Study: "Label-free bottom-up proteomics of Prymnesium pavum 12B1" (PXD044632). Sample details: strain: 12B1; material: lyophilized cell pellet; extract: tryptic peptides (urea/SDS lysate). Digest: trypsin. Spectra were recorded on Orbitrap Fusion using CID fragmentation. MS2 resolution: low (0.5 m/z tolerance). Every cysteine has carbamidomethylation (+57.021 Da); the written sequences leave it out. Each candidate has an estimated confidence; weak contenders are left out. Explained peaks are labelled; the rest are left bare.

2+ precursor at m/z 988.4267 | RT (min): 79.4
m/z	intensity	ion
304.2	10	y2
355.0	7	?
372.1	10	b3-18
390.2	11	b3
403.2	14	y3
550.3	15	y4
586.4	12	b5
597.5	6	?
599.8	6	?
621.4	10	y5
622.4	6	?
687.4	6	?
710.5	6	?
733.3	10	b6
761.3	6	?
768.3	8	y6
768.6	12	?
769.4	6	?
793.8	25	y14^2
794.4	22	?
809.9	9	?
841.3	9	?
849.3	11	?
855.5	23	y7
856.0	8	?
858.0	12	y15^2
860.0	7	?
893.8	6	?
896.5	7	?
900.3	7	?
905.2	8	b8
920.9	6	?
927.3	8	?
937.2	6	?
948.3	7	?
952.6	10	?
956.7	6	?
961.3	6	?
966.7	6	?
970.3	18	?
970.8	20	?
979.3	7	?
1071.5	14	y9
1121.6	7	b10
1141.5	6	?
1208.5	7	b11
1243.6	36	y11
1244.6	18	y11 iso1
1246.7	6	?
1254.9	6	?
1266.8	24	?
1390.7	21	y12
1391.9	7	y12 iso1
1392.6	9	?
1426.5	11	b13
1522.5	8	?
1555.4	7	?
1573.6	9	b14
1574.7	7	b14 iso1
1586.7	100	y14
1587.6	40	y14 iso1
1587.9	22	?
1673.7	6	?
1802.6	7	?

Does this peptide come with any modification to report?
Yes. Mods: oxidation on M6.

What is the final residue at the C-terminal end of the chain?
Residue: arginine (R).

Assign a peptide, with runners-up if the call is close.
#1 CTQPVM(+15.99)GDSESFAFVER - firm, 99%

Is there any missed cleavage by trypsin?
Zero.

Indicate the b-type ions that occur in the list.
b3, b5, b6, b8, b10, b11, b13 and b14.

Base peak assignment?
m/z 1586.7 is labelled y14, which refers to the last 14 residues (PVMGDSESFAFVER), charge 1+.

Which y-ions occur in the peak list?
y2, y3, y4, y5, y6, y7, y9, y11, y12, y14 and y15.